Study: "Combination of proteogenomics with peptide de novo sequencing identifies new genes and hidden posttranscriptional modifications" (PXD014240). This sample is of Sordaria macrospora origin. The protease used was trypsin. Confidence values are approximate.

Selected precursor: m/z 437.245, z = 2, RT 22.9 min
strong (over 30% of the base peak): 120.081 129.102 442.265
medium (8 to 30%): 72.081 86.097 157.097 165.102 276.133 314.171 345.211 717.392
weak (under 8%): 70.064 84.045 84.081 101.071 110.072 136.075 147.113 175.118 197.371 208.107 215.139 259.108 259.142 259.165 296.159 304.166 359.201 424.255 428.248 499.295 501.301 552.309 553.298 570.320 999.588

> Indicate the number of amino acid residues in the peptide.
Peptide length = 8 residues.

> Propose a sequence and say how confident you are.
GVFQPPTK
Conf.: very strong
Runners-up: nothing close

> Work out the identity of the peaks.
- 70.064: P immonium
- 72.081: V immonium
- 84.045: Q-NH3 immonium
- 84.081: K-NH3 immonium
- 101.071: Q immonium
- 120.081: F immonium
- 129.102: a2
- 147.113: y1
- 157.097: b2
- 276.133: int. FQ
- 296.159: int. PPT
- 304.166: b3
- 345.211: y3
- 359.201: y6²⁺
- 424.255: y4-H2O
- 442.265: y4
- 552.309: y5-H2O
- 553.298: y5-NH3
- 570.320: y5
- 717.392: y6

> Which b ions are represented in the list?
b2 and b3.